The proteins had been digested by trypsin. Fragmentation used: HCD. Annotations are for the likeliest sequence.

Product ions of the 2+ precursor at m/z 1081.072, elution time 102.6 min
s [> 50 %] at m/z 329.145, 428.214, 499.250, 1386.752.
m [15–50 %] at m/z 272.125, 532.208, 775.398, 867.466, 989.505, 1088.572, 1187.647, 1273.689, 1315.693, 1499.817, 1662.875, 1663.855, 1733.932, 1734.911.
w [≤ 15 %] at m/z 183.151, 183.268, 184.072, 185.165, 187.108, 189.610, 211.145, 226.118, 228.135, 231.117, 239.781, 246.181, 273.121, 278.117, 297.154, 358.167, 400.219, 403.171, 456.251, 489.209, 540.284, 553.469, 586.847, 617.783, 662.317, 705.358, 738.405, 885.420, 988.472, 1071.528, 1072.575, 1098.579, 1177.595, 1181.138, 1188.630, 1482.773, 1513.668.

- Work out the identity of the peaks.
  246.18  y2+ +VK
738.41  y6+
989.51  y8+ +NH
1088.57  y9+ +V
1187.65  y10+ +V
1315.69  y11+ +Q
1386.75  y12+ +A
1499.82  y13+ +I
1662.88  y14+ +Y
1733.93  y15+ +A
867.47  y15++
272.13  b2+ +(carb)-DL
329.15  b3+ +G
428.21  b4+ +V
499.25  b5+ +A
662.32  b6+ +Y
775.40  b7+ +I
1071.53  y9-NH3+
1482.77  y13-NH3+
400.22  a4+
228.14  int. QV

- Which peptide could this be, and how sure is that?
  (carb)-DLGVAYIAQVVNHLYSEVK (99%)